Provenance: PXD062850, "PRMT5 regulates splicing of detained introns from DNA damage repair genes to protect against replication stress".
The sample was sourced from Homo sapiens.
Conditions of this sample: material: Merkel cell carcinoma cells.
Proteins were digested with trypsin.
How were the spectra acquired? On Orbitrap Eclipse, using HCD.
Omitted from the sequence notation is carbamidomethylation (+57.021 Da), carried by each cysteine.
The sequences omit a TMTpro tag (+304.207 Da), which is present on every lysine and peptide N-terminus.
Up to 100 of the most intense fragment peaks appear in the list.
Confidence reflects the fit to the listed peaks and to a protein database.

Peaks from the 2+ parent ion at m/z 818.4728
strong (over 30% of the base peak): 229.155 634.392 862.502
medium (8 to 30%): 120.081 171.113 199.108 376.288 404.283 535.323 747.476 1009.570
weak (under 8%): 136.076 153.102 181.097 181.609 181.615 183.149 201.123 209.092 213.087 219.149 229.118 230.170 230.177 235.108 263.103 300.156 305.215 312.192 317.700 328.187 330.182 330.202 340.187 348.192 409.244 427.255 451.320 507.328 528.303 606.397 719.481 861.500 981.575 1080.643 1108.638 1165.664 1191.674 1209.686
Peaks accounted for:
- 229.155: y2 +PL
- 330.202: y3 +T
- 427.255: y4 +P
- 528.303: y5 +T
- 404.283: b1 +V
- 535.323: b2 +M
- 634.392: b3 +V
- 747.476: b4 +L
- 862.502: b5 +D
- 1009.570: b6 +F
- 1108.638: b7 +V
- 1209.686: b8 +T
- 312.192: y3-H2O
- 409.244: y4-H2O
- 1191.674: b8-H2O
- 376.288: a1
- 507.328: a2
- 606.397: a3
- 719.481: a4
- 981.575: a6
- 1080.643: a7
- 171.113: int(TP-CO)
- 181.097: int(TP-H2O)
- 199.108: int(TP)
- 201.123: int(VT)
- 229.118: int(LD)
- 235.108: int(DF-CO)
- 263.103: int(DF)
- 300.156: int(TPT)
- 328.187: int(VLD)
- 330.182: int(FVT-H2O)
- 348.192: int(FVT)
- 120.081: imm F
- 305.215: tag ion
Sequence: VMVLDFVTPTPL
Probability correct: 0.99
Alternative assignments: none close
Modifications: only the fixed ones | Chemical formula: C71[13C]7H127N13[15N]2O20S | Theoretical neutral mass: 1634.9278 Da | Intensity explained: 92% | Cleavages seen: 10 of 11 | Protein: Thioredoxin reductase 1, cytoplasmic (TXNRD1, Q16881) | Residues: 188-199 | Protein's organism: Homo sapiens